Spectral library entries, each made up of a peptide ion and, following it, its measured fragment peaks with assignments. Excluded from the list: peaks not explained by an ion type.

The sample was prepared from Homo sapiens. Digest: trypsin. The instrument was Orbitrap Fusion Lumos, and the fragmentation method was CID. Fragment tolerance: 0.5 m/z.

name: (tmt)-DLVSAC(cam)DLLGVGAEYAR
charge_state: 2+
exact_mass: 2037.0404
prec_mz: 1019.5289
mz: [1693.9, 1580.8, 1483.7, 1482.8, 1481.8, 1464.8, 1429.8, 1394.6, 1372.8, 1323.7, 1273.7, 1216.7, 1163.6, 1146.7, 1104.6, 1103.6, 1048.6, 990.6, 935.5, 918.5, 875.5, 822.5, 805.4, 766.4, 765.5, 747.4, 716.5, 715.5, 697.4, 667.4, 666.3, 649.3, 645.3, 644.4, 626.4, 609.3, 558.4, 557.5, 529.3, 459.3, 458.3, 430.3, 409.2, 345.3]
I: [4, 10, 4, 100, 31, 7, 3, 7, 14, 14, 13, 19, 10, 3, 16, 19, 62, 66, 11, 3, 8, 34, 3, 5, 12, 2, 5, 12, 6, 12, 37, 3, 7, 13, 9, 6, 15, 41, 8, 6, 27, 7, 9, 27]
annotation: ["y16", "y15", "b13-18 M+1", "b13-18", "y14", "y14-17", "b12", "y13", "b11", "y12", "b10", "b9", "y11", "y11-17", "b8 M+1", "b8", "y10", "b7", "y9", "y9-17", "b6", "y8", "y8-17", "y7 M+1", "y7", "y7-18", "b5 M+1", "b5", "b5-18", "y6 M+1", "y6", "y6-17", "b4 M+1", "b4", "b4-18", "y5", "b3 M+1", "b3", "a3", "b2 M+1", "b2", "a2", "y3", "b1"]
Conf.: 99%